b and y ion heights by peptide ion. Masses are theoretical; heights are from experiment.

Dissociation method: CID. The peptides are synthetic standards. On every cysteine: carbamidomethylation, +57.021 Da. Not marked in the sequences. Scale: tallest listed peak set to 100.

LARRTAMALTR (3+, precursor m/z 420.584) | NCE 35
(175.119,28%) <y1>,(185.128,6%) <b2>,(195.129,3%) <y3^2>,
(230.648,1%) <y4^2>,(249.169,24%) <b4^2>,(276.167,14%) <y2>,
(296.168,4%) <y5^2>,(299.693,13%) <b5^2>,(335.211,6%) <b6^2>,
(341.230,3%) <b3>,(382.210,1%) <y7^2>,(389.251,42%) <y3>,
(400.732,17%) <b7^2>,(436.250,34%) <b8^2>,(460.288,100%) <y4>,
(492.792,51%) <b9^2>,(497.331,6%) <b4>,(538.311,1%) <y9^2>,
(543.316,51%) <b10^2>,(573.830,4%) <y10^2>,(591.328,42%) <y5>,
(662.365,18%) <y6>,(763.413,10%) <y7>

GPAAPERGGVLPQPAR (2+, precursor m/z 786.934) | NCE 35
(226.119,5%) <b3>,(297.156,7%) <b4>,(343.209,20%) <y3>,
(394.208,7%) <b5>,(525.812,100%) <y10^2>,(551.804,7%) <b12^2>,
(568.320,73%) <y5>,(615.833,7%) <b13^2>,(638.860,41%) <y12^2>,
(664.359,10%) <b14^2>,(674.378,44%) <y13^2>,(679.352,27%) <b7>,
(681.404,32%) <y6>,(699.878,2%) <b15^2>,(709.897,20%) <y14^2>,
(736.374,5%) <b8>,(758.423,17%) <y15^2>,(780.473,10%) <y7>,
(793.395,2%) <b9>,(837.494,15%) <y8>,(892.464,22%) <b10>,
(894.516,85%) <y9>,(1005.548,100%) <b11>,(1050.617,7%) <y10>,
(1102.600,10%) <b12>,(1230.659,73%) <b13>,(1276.712,2%) <y12>,
(1398.749,41%) <b15>

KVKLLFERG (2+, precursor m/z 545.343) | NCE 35
(228.171,16%) <b2>,(232.140,7%) <y2>,(311.171,2%) <y5^2>,
(356.266,14%) <b3>,(361.183,8%) <y3>,(365.255,2%) <b6^2>,
(367.713,2%) <y6^2>,(429.776,6%) <b7^2>,(431.761,74%) <y7^2>,
(469.350,13%) <b4>,(481.295,43%) <y8^2>,(507.827,75%) <b8^2>,
(508.251,56%) <y4>,(582.434,13%) <b5>,(621.336,92%) <y5>,
(729.502,7%) <b6>,(734.420,100%) <y6>,(858.545,8%) <b7>,
(862.515,95%) <y7>,(961.583,48%) <y8>

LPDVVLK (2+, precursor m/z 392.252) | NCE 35
(147.113,2%) <y1>,(211.144,5%) <b2>,(260.197,2%) <y2>,
(326.171,2%) <b3>,(335.710,100%) <y6^2>,(359.265,1%) <y3>,
(458.334,3%) <y4>,(524.308,3%) <b5>,(573.361,24%) <y5>,
(637.392,3%) <b6>,(670.413,61%) <y6>